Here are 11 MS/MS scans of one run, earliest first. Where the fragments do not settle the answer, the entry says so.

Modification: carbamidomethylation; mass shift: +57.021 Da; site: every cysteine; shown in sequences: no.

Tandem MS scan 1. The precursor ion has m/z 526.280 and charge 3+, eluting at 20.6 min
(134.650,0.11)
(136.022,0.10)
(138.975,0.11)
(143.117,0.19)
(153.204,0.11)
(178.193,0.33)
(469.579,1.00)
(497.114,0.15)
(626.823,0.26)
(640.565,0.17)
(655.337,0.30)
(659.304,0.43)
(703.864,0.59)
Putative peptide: AVPGGQRPDNAKPNR
Confidence: 60%
Labelled peaks:
(134.650,0.11) (?)
(136.022,0.10) (?)
(138.975,0.11) (?)
(143.117,0.19) (a2+)
(153.204,0.11) (?)
(178.193,0.33) (?)
(469.579,1.00) (y13+++)
(497.114,0.15) (?)
(626.823,0.26) (y11++)
(640.565,0.17) (?)
(655.337,0.30) (y12++)
(659.304,0.43) (?)
(703.864,0.59) (y13++)

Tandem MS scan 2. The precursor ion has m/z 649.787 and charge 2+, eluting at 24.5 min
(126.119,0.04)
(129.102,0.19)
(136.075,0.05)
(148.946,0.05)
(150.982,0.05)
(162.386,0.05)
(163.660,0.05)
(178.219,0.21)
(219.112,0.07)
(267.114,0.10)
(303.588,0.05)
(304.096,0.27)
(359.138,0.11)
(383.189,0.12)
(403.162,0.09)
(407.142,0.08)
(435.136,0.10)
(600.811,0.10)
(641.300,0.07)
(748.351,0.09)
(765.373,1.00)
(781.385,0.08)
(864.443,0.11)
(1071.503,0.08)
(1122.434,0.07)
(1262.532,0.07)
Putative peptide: MDGMVPGNHQGR
Confidence: 90%
Modified residues: none | Elemental formula: C51H83N19O17S2 | Matched intensity: 55% | Cleavages seen: 3 of 11 | Protein match: Exonuclease 3'-5' domain-containing protein 2 (EXD2, Q9NVH0) | Protein's organism: Homo sapiens
Labelled peaks:
(126.119,0.04) (?)
(129.102,0.19) (?)
(136.075,0.05) (?)
(148.946,0.05) (?)
(150.982,0.05) (?)
(162.386,0.05) (?)
(163.660,0.05) (?)
(178.219,0.21) (?)
(219.112,0.07) (?)
(267.114,0.10) (?)
(303.588,0.05) (?)
(304.096,0.27) (b3+)
(359.138,0.11) (?)
(383.189,0.12) (y7++)
(403.162,0.09) (int. DGMV)
(407.142,0.08) (a4+)
(435.136,0.10) (b4+)
(600.811,0.10) (?)
(641.300,0.07) (?)
(748.351,0.09) (y7-NH3+)
(765.373,1.00) (y7+)
(781.385,0.08) (?)
(864.443,0.11) (y8+)
(1071.503,0.08) (?)
(1122.434,0.07) (?)
(1262.532,0.07) (?)

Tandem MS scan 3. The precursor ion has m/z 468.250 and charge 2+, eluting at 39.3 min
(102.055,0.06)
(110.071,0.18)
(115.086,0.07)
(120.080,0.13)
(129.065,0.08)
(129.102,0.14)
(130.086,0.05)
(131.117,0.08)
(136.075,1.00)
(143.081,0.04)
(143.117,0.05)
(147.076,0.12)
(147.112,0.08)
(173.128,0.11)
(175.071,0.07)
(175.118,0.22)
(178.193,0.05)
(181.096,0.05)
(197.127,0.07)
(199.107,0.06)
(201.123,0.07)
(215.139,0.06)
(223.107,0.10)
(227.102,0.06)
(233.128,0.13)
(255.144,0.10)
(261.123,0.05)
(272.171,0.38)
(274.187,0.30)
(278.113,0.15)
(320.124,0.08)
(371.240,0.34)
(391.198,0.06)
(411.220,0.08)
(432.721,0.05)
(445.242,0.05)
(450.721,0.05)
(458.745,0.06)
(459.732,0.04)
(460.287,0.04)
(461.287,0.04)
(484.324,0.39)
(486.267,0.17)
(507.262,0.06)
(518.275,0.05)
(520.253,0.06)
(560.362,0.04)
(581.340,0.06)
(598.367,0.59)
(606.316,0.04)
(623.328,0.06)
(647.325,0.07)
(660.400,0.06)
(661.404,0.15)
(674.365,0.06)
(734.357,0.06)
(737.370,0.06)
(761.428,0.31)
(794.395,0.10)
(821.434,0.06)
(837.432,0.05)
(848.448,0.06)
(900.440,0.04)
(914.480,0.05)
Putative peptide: SSYNLVPR
Confidence: 99%
Modified residues: none | Elemental formula: C41H66N12O13 | Matched intensity: 52% | Cleavages seen: 6 of 7 | Protein match: Dihydroxyacetone phosphate acyltransferase (GNPAT, O15228) | Protein's organism: Homo sapiens
Labelled peaks:
(102.055,0.06) (?)
(110.071,0.18) (?)
(115.086,0.07) (?)
(120.080,0.13) (?)
(129.065,0.08) (?)
(129.102,0.14) (?)
(130.086,0.05) (?)
(131.117,0.08) (?)
(136.075,1.00) (immonium Y)
(143.081,0.04) (?)
(143.117,0.05) (?)
(147.076,0.12) (a2+)
(147.112,0.08) (?)
(173.128,0.11) (?)
(175.071,0.07) (b2+)
(175.118,0.22) (y1+)
(178.193,0.05) (?)
(181.096,0.05) (?)
(197.127,0.07) (int. VP)
(199.107,0.06) (?)
(201.123,0.07) (?)
(215.139,0.06) (?)
(223.107,0.10) (?)
(227.102,0.06) (?)
(233.128,0.13) (?)
(255.144,0.10) (y2-NH3+)
(261.123,0.05) (?)
(272.171,0.38) (y2+)
(274.187,0.30) (?)
(278.113,0.15) (int. YN)
(320.124,0.08) (b3-H2O+)
(371.240,0.34) (y3+)
(391.198,0.06) (int. YNL)
(411.220,0.08) (?)
(432.721,0.05) (?)
(445.242,0.05) (?)
(450.721,0.05) (?)
(458.745,0.06) (?)
(459.732,0.04) (precursor-NH3++)
(460.287,0.04) (?)
(461.287,0.04) (?)
(484.324,0.39) (y4+)
(486.267,0.17) (?)
(507.262,0.06) (?)
(518.275,0.05) (?)
(520.253,0.06) (?)
(560.362,0.04) (?)
(581.340,0.06) (y5-NH3+)
(598.367,0.59) (y5+)
(606.316,0.04) (?)
(623.328,0.06) (?)
(647.325,0.07) (?)
(660.400,0.06) (?)
(661.404,0.15) (?)
(674.365,0.06) (?)
(734.357,0.06) (?)
(737.370,0.06) (?)
(761.428,0.31) (y6+)
(794.395,0.10) (?)
(821.434,0.06) (?)
(837.432,0.05) (?)
(848.448,0.06) (?)
(900.440,0.04) (?)
(914.480,0.05) (?)

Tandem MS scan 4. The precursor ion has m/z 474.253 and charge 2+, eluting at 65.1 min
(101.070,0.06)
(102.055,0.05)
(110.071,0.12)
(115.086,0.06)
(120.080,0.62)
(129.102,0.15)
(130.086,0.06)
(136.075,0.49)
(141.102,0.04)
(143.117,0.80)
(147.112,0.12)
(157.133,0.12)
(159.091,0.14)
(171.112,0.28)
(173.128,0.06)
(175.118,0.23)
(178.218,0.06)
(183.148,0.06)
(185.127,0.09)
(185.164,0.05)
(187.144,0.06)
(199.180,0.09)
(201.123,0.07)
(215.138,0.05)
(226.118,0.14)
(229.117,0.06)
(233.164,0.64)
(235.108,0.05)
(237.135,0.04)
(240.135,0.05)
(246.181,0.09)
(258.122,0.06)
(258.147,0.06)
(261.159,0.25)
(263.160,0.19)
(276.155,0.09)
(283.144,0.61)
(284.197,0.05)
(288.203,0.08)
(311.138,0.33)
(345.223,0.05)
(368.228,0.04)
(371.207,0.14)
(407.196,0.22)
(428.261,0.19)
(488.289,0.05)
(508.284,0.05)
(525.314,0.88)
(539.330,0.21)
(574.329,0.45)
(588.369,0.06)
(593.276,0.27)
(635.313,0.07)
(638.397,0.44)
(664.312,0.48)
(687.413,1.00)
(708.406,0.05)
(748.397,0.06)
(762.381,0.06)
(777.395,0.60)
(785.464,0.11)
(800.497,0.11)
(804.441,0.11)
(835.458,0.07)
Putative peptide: AVIAWMEK
Confidence: 99%
Modified residues: none | Elemental formula: C44H70N10O11S | Matched intensity: 28% | Cleavages seen: 6 of 7 | Protein match: Inactive carboxypeptidase-like protein X2 (CPXM2, Q8N436) | Protein's organism: Homo sapiens
Labelled peaks:
(101.070,0.06) (?)
(102.055,0.05) (immonium E)
(110.071,0.12) (?)
(115.086,0.06) (?)
(120.080,0.62) (?)
(129.102,0.15) (y1-H2O+)
(130.086,0.06) (y1-NH3+)
(136.075,0.49) (?)
(141.102,0.04) (?)
(143.117,0.80) (a2+)
(147.112,0.12) (y1+)
(157.133,0.12) (?)
(159.091,0.14) (immonium W)
(171.112,0.28) (b2+)
(173.128,0.06) (?)
(175.118,0.23) (?)
(178.218,0.06) (?)
(183.148,0.06) (?)
(185.127,0.09) (?)
(185.164,0.05) (?)
(187.144,0.06) (?)
(199.180,0.09) (?)
(201.123,0.07) (?)
(215.138,0.05) (?)
(226.118,0.14) (?)
(229.117,0.06) (?)
(233.164,0.64) (?)
(235.108,0.05) (?)
(237.135,0.04) (?)
(240.135,0.05) (?)
(246.181,0.09) (?)
(258.122,0.06) (?)
(258.147,0.06) (y2-H2O+)
(261.159,0.25) (?)
(263.160,0.19) (?)
(276.155,0.09) (y2+)
(283.144,0.61) (?)
(284.197,0.05) (b3+)
(288.203,0.08) (?)
(311.138,0.33) (?)
(345.223,0.05) (?)
(368.228,0.04) (?)
(371.207,0.14) (int. IAW)
(407.196,0.22) (y3+)
(428.261,0.19) (?)
(488.289,0.05) (?)
(508.284,0.05) (?)
(525.314,0.88) (?)
(539.330,0.21) (?)
(574.329,0.45) (?)
(588.369,0.06) (?)
(593.276,0.27) (y4+)
(635.313,0.07) (?)
(638.397,0.44) (?)
(664.312,0.48) (y5+)
(687.413,1.00) (?)
(708.406,0.05) (?)
(748.397,0.06) (?)
(762.381,0.06) (?)
(777.395,0.60) (y6+)
(785.464,0.11) (?)
(800.497,0.11) (?)
(804.441,0.11) (?)
(835.458,0.07) (?)

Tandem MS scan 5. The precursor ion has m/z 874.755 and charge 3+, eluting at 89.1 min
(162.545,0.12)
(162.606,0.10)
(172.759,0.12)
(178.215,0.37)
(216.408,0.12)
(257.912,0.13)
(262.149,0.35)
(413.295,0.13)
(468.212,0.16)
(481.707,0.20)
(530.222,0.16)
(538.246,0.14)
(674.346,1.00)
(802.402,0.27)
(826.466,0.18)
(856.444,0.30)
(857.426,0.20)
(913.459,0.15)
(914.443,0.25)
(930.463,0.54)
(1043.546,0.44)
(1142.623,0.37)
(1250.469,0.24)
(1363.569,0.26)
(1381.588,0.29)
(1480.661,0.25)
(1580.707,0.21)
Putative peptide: (ac)-MDPQNQHGSGSSLVVIQQPSLDSR
Confidence: 90%
Modified residues: acetylation on the N-terminus | Elemental formula: C108H176N34O40S | Matched intensity: 61% | Cleavages seen: 7 of 23 | Protein match: Protein sprouty homolog 1 (SPRY1, O43609) | Protein's organism: Homo sapiens
Labelled peaks:
(162.545,0.12) (?)
(162.606,0.10) (?)
(172.759,0.12) (?)
(178.215,0.37) (?)
(216.408,0.12) (?)
(257.912,0.13) (?)
(262.149,0.35) (y2+)
(413.295,0.13) (?)
(468.212,0.16) (?)
(481.707,0.20) (?)
(530.222,0.16) (?)
(538.246,0.14) (?)
(674.346,1.00) (y6+)
(802.402,0.27) (y7+)
(826.466,0.18) (?)
(856.444,0.30) (y17-H2O++)
(857.426,0.20) (?)
(913.459,0.15) (?)
(914.443,0.25) (?)
(930.463,0.54) (y8+)
(1043.546,0.44) (y9+)
(1142.623,0.37) (y10+)
(1250.469,0.24) (b12-H2O+)
(1363.569,0.26) (b13-H2O+)
(1381.588,0.29) (b13+)
(1480.661,0.25) (b14+)
(1580.707,0.21) (?)

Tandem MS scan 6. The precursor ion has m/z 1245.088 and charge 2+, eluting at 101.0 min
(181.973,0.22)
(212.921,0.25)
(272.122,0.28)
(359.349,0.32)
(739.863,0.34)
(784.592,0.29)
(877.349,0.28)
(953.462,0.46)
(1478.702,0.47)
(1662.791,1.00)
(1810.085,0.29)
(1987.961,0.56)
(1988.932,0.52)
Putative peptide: AAEMVPDLPSPPMEAPAPASNPSGR
Confidence: 60%
Labelled peaks:
(181.973,0.22) (?)
(212.921,0.25) (?)
(272.122,0.28) (b3+)
(359.349,0.32) (?)
(739.863,0.34) (y15++)
(784.592,0.29) (?)
(877.349,0.28) (?)
(953.462,0.46) (y10+)
(1478.702,0.47) (y15+)
(1662.791,1.00) (y17+)
(1810.085,0.29) (?)
(1987.961,0.56) (y20+)
(1988.932,0.52) (?)

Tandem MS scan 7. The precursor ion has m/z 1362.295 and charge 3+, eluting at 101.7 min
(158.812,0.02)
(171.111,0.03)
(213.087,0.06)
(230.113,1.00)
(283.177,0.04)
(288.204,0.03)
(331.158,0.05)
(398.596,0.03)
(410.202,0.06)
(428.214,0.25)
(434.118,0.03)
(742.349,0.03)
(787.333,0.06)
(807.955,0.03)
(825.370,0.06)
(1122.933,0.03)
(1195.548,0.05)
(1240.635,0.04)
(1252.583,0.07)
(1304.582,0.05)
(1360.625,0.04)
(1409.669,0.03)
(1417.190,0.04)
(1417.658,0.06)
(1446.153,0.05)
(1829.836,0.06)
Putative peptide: WQNKDDQGSTVGNGDQHPLGLDEDLLGPGVAEGEGAPTPN
Confidence: 60%
Labelled peaks:
(158.812,0.02) (?)
(171.111,0.03) (int. LG)
(213.087,0.06) (y2-NH3+)
(230.113,1.00) (y2+)
(283.177,0.04) (?)
(288.204,0.03) (?)
(331.158,0.05) (y3+)
(398.596,0.03) (?)
(410.202,0.06) (y4-H2O+)
(428.214,0.25) (y4+)
(434.118,0.03) (?)
(742.349,0.03) (y8+)
(787.333,0.06) (b6+)
(807.955,0.03) (?)
(825.370,0.06) (?)
(1122.933,0.03) (?)
(1195.548,0.05) (y13+)
(1240.635,0.04) (?)
(1252.583,0.07) (y14+)
(1304.582,0.05) (?)
(1360.625,0.04) (b25++)
(1409.669,0.03) (?)
(1417.190,0.04) (?)
(1417.658,0.06) (?)
(1446.153,0.05) (?)
(1829.836,0.06) (?)

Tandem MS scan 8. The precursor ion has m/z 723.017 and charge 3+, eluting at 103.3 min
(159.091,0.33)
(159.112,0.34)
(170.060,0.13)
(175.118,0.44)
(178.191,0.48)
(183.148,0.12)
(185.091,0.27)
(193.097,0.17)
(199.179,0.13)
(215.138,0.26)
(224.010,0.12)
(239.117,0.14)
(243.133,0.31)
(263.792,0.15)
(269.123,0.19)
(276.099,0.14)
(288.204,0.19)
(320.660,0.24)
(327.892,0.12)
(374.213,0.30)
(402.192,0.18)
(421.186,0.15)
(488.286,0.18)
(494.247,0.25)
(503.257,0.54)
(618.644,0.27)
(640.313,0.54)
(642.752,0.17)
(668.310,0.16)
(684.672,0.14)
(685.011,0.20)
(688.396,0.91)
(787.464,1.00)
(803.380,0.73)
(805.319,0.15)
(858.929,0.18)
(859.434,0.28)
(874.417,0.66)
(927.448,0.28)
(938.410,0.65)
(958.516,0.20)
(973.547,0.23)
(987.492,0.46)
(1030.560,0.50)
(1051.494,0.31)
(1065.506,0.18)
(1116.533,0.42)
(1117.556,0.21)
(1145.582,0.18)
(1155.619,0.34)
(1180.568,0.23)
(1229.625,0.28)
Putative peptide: DPTHSSAELLELAYHEAAGR
Confidence: 99%
Modified residues: none | Elemental formula: C93H143N27O33 | Matched intensity: 54% | Cleavages seen: 12 of 19 | Protein match: GATOR1 complex protein DEPDC5 (DEPDC5, O75140) | Protein's organism: Homo sapiens
Labelled peaks:
(159.091,0.33) (?)
(159.112,0.34) (?)
(170.060,0.13) (?)
(175.118,0.44) (y1+)
(178.191,0.48) (?)
(183.148,0.12) (?)
(185.091,0.27) (a2+)
(193.097,0.17) (?)
(199.179,0.13) (?)
(215.138,0.26) (int. EL-CO)
(224.010,0.12) (?)
(239.117,0.14) (?)
(243.133,0.31) (int. EL)
(263.792,0.15) (?)
(269.123,0.19) (?)
(276.099,0.14) (?)
(288.204,0.19) (?)
(320.660,0.24) (y6++)
(327.892,0.12) (?)
(374.213,0.30) (y4+)
(402.192,0.18) (y7++)
(421.186,0.15) (?)
(488.286,0.18) (?)
(494.247,0.25) (y9++)
(503.257,0.54) (y5+)
(618.644,0.27) (y17+++)
(640.313,0.54) (y6+)
(642.752,0.17) (?)
(668.310,0.16) (?)
(684.672,0.14) (y19+++)
(685.011,0.20) (y19+++ 13C)
(688.396,0.91) (?)
(787.464,1.00) (?)
(803.380,0.73) (y7+)
(805.319,0.15) (?)
(858.929,0.18) (y16++)
(859.434,0.28) (y16++ 13C)
(874.417,0.66) (y8+)
(927.448,0.28) (y17++)
(938.410,0.65) (b9+)
(958.516,0.20) (?)
(973.547,0.23) (?)
(987.492,0.46) (y9+)
(1030.560,0.50) (?)
(1051.494,0.31) (b10+)
(1065.506,0.18) (?)
(1116.533,0.42) (y10+)
(1117.556,0.21) (?)
(1145.582,0.18) (?)
(1155.619,0.34) (?)
(1180.568,0.23) (b11+)
(1229.625,0.28) (y11+)

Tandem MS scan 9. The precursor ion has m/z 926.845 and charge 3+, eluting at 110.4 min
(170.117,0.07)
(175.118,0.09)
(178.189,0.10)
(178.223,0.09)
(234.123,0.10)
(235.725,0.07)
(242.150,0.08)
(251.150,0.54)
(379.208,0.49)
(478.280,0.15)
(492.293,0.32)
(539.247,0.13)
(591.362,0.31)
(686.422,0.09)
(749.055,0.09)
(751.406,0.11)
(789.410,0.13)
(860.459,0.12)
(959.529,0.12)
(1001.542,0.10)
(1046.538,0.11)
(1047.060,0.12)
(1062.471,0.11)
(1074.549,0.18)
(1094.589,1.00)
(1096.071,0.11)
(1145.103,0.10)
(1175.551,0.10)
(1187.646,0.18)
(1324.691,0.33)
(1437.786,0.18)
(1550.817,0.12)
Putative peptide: LHQLVPPQTDVLLHIDVAAAQTGVSR
Confidence: 90%
Modified residues: none | Elemental formula: C123H204N36O37 | Matched intensity: 73% | Cleavages seen: 12 of 25 | Protein match: Dol-P-Man:Man(7)GlcNAc(2)-PP-Dol alpha-1,6-mannosyltransferase (ALG12, Q9BV10) | Protein's organism: Homo sapiens
Labelled peaks:
(170.117,0.07) (?)
(175.118,0.09) (y1+)
(178.189,0.10) (?)
(178.223,0.09) (?)
(234.123,0.10) (?)
(235.725,0.07) (?)
(242.150,0.08) (int. QL)
(251.150,0.54) (b2+)
(379.208,0.49) (b3+)
(478.280,0.15) (int. HQLV)
(492.293,0.32) (b4+)
(539.247,0.13) (int. PPQTD)
(591.362,0.31) (b5+)
(686.422,0.09) (?)
(749.055,0.09) (?)
(751.406,0.11) (?)
(789.410,0.13) (y8+)
(860.459,0.12) (y9+)
(959.529,0.12) (y10+)
(1001.542,0.10) (?)
(1046.538,0.11) (?)
(1047.060,0.12) (?)
(1062.471,0.11) (?)
(1074.549,0.18) (y11+)
(1094.589,1.00) (y21++)
(1096.071,0.11) (?)
(1145.103,0.10) (?)
(1175.551,0.10) (?)
(1187.646,0.18) (y12+)
(1324.691,0.33) (y13+)
(1437.786,0.18) (y14+)
(1550.817,0.12) (?)

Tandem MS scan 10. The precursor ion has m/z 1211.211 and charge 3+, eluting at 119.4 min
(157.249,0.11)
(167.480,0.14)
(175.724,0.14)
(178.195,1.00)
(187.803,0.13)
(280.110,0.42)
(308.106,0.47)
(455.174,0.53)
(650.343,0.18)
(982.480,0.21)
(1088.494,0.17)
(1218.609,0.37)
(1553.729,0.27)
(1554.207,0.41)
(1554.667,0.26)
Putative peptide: CFFAPDVFNCQAPDTGNMEVLHLYGSEEQKK
Confidence: 60%
Labelled peaks:
(157.249,0.11) (?)
(167.480,0.14) (?)
(175.724,0.14) (?)
(178.195,1.00) (?)
(187.803,0.13) (?)
(280.110,0.42) (a2+)
(308.106,0.47) (b2+)
(455.174,0.53) (b3+)
(650.343,0.18) (?)
(982.480,0.21) (?)
(1088.494,0.17) (?)
(1218.609,0.37) (y10+)
(1553.729,0.27) (y27++)
(1554.207,0.41) (?)
(1554.667,0.26) (?)

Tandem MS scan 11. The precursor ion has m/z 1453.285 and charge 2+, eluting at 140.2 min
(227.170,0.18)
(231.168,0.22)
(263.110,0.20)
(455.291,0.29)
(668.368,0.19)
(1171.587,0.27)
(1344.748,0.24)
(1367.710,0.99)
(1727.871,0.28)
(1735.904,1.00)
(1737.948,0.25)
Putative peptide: LLEVVTSISDIPTGIPVHLELASMTNR
Confidence: 60%
Labelled peaks:
(227.170,0.18) (?)
(231.168,0.22) (?)
(263.110,0.20) (?)
(455.291,0.29) (b4+)
(668.368,0.19) (?)
(1171.587,0.27) (y10+)
(1344.748,0.24) (?)
(1367.710,0.99) (y12+)
(1727.871,0.28) (?)
(1735.904,1.00) (y16+)
(1737.948,0.25) (?)

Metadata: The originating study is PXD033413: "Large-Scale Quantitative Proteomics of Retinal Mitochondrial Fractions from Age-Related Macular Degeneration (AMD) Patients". The sample was obtained from Homo sapiens. The sample: material: retinal pigment epithelium, organelle-enriched fraction; clinical group: early AMD (Minnesota Grading System stage 2). Enzymatic digestion was performed using trypsin. Instrument for these spectra: Orbitrap Fusion Lumos.